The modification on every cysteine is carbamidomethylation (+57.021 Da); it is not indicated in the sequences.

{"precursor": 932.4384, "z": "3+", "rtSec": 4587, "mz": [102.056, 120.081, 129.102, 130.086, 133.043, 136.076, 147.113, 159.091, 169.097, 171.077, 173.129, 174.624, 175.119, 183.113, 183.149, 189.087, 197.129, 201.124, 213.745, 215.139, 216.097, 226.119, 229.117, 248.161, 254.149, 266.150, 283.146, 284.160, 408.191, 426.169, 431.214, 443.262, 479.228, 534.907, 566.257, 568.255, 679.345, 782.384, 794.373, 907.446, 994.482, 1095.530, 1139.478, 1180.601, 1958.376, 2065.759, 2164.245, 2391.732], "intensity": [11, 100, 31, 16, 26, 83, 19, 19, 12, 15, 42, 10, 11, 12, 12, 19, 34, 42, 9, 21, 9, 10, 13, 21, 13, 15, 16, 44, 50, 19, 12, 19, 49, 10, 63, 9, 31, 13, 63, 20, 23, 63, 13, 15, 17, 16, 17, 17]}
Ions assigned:
147.113  y1 +K
248.161  y2 +T
408.191  y3 +C
479.228  y4 +A
566.257  y5 +S
679.345  y6 +L
794.373  y7 +D
907.446  y8 +I
994.482  y9 +S
1095.530  y10 +T
215.139  b2 +LT
129.102  y1-H2O
130.086  y1-NH3
197.129  b2-H2O
284.160  b3-H2O
171.077  internal TS-H2O
173.129  internal SI-CO
183.113  internal SI-H2O
189.087  internal TS
201.124  internal SI
229.117  internal ID
426.169  internal FYD
431.214  internal TSIE
102.056  Imm-E
120.081  Imm-F
133.043  Imm-C(cam)
136.076  Imm-Y
159.091  Imm-W
Assignment: LTSIEWGAFYDCSGLTSIDLSACTK
Confidence in the match: probable, 90%
Alternatives: none close
PTMs: only the fixed ones | Elemental formula: C122H187N29O42S2 | Monoisotopic mass: 2794.2830 Da | Explained intensity: 79% | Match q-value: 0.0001 | Observed mass: 2794.293 Da | Order not fixed by the main ion series: L1-T2, S3-L15

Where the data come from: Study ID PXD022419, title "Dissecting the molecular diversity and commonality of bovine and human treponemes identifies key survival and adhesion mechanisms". Digestion was done with trypsin. Spectrometer: Q Exactive.